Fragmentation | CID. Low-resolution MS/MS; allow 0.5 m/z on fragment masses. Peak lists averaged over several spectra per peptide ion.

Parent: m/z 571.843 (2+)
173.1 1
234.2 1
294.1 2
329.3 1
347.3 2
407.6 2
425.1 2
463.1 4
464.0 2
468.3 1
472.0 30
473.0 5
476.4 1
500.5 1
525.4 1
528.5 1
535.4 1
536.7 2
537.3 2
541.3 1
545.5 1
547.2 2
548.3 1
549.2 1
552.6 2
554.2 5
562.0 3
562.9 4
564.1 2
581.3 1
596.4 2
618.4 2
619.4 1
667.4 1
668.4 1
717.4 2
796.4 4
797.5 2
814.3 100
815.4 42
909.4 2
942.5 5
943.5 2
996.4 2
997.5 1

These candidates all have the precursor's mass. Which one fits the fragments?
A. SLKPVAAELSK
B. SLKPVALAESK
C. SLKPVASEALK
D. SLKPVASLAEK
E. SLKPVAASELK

Option A. Totals of matched b and y ions: 18 for A, 14 for B, 12 for C, 14 for D and 14 for E.

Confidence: very high, 99%
Peak labels:
ion	m/z
y(3)	347.3
y(9)++	472.0
precursor-H2O++	562.9
y(6)	618.4
y(6) M+1	619.4
y(8)	814.3
y(8) M+1	815.4
y(9)	942.5
y(9) M+1	943.5